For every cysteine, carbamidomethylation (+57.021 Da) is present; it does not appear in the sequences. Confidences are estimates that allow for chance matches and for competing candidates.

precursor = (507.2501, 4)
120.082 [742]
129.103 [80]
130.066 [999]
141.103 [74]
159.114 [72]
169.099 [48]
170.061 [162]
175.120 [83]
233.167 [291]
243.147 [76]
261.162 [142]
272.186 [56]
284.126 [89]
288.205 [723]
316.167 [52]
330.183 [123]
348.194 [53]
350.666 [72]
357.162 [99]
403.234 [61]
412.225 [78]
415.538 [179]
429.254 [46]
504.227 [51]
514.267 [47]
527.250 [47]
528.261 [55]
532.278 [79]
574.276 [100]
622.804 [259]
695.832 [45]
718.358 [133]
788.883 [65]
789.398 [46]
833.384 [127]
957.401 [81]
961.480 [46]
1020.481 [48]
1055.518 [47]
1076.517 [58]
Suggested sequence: IFSVMGFPADKDWEDIR [99%]
Modifications: none
Calculated mass: 2024.9666 Da
Error: +2.3 ppm
Matched intensity: 64%
Cleavages seen: 13 of 16
Protein match: Cyclin-dependent kinase 19 (CDK19, Q9BWU1)
Marked peaks:
| m/z | ion |
|---|---|
| 175.120 | y1 |
| 288.205 | y2 |
| 403.234 | y3 |
| 532.278 | y4 |
| 718.358 | y5 |
| 833.384 | y6 |
| 961.480 | y7 |
| 1076.517 | y8 |
| 574.276 | y9(2+) |
| 622.804 | y10(2+) |
| 415.538 | y10(3+) |
| 527.250 | y13(3+) |
| 261.162 | b2 |
| 348.194 | b3 |
| 514.267 | y4-H2O |
| 330.183 | b3-H2O |
| 429.254 | b4-H2O |
| 233.167 | a2 |
| 141.103 | internal-PA-CO |
| 169.099 | internal-PA |
| 284.126 | internal-PAD |
| 316.167 | internal-FPA |
| 412.225 | internal-PADK |
| 120.082 | imm. F |

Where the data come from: Material from Homo sapiens was analysed. Proteins were proteolysed with trypsin. Fragmentation was carried out by HCD.